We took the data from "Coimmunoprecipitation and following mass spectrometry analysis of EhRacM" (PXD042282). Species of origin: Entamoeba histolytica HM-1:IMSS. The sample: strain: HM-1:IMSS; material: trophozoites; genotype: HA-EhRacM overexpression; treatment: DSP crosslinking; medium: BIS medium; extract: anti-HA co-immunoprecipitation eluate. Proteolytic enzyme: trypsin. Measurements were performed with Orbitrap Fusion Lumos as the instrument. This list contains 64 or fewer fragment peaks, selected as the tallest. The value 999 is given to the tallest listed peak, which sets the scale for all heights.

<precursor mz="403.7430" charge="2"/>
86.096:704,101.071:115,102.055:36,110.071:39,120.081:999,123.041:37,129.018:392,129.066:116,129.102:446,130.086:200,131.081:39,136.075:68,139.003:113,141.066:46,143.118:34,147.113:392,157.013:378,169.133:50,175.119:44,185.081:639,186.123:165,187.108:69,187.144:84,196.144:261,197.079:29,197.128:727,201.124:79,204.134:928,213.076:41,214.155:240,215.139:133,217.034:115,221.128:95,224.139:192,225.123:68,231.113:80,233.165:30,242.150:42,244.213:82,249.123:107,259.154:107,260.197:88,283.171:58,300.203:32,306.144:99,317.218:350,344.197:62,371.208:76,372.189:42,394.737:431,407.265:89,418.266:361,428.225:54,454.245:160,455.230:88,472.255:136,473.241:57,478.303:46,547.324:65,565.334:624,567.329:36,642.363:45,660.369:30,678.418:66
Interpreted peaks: 86.096 -> L/I immonium, 101.071 -> a1, 120.081 -> F immonium, 129.102 -> y1-H2O, 130.086 -> y1-NH3, 147.113 -> y1, 186.123 -> y2-H2O, 187.108 -> y2-NH3, 187.144 -> TI-CO internal, 197.128 -> TI-H2O internal, 201.124 -> y4-NH3++, 204.134 -> y2, 214.155 -> a2, 215.139 -> TI internal, 221.128 -> FT-CO internal, 224.139 -> b2-H2O, 225.123 -> b2-NH3, 231.113 -> FT-H2O internal, 242.150 -> b2, 249.123 -> FT internal, 283.171 -> y5++, 317.218 -> y3, 371.208 -> b3-H2O, 372.189 -> b3-NH3, 394.737 -> parent-H2O++, 418.266 -> y4, 472.255 -> b4-H2O, 473.241 -> b4-NH3, 547.324 -> y5-H2O, 565.334 -> y5, 642.363 -> b6-H2O, 660.369 -> b6, 678.418 -> y6
Interpretation: QLFTIGK (0.99)
Precursor error: +2.1 ppm
Share of listed intensity explained: 70%
Backbone bonds with an ion: 6 of 6
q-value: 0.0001
Precursor neutral mass: 805.471 Da
Order not fixed by the main ion series: none